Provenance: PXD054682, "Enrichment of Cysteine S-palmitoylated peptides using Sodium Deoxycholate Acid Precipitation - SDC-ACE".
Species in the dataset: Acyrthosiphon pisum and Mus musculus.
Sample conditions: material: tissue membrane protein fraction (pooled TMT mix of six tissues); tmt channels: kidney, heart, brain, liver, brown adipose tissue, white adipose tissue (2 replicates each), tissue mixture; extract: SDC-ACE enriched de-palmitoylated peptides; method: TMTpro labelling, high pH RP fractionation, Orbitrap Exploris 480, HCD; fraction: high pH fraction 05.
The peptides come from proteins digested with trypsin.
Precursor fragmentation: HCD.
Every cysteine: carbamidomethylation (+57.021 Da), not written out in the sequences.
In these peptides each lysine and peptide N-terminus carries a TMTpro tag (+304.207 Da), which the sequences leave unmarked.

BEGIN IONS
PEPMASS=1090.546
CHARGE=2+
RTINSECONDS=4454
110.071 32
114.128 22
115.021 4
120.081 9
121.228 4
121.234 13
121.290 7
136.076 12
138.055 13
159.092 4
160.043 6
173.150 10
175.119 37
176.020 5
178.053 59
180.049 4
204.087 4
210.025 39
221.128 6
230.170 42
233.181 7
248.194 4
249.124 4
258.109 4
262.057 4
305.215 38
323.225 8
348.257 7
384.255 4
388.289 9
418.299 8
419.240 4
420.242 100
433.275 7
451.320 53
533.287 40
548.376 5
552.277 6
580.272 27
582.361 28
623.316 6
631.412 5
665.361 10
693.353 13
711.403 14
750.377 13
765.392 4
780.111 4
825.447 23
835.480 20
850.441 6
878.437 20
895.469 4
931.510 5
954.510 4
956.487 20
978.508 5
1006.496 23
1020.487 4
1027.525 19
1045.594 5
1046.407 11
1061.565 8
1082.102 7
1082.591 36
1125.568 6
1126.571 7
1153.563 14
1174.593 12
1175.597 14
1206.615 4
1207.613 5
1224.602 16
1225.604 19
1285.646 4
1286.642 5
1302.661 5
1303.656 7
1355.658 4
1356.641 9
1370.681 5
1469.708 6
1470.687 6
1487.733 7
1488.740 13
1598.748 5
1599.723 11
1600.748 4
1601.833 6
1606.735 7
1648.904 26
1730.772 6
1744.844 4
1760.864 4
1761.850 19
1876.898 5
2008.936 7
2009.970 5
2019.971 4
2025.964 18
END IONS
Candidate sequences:
1. N(deam)CIGQQFAMNEMK	0.99
Chemical formula: C80[13C]14H152N20[15N]4O28S3
Calculated monoisotopic mass: 2179.0721 Da
Intensity explained: 41%
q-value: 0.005
Organism: Mus musculus
Measured neutral mass: 2179.077 Da
Order taken from the database: none
Annotated peaks:
ion	m/z
immonium F	120.08
cleaved tag	305.22
b1	420.24
y1	451.32
a2	552.28
b2	580.27
y2	582.36
a3	665.36
b3	693.35
y3	711.40
b4	750.38
y4	825.45
a5	850.44
b5	878.44
y5	956.49
b6	1006.50
y6	1027.53
a7	1125.57
a7 isotope	1126.57
b7	1153.56
y7	1174.59
y7 isotope	1175.60
b8	1224.60
b8 isotope	1225.60
y8	1302.66
y8 isotope	1303.66
y10	1487.73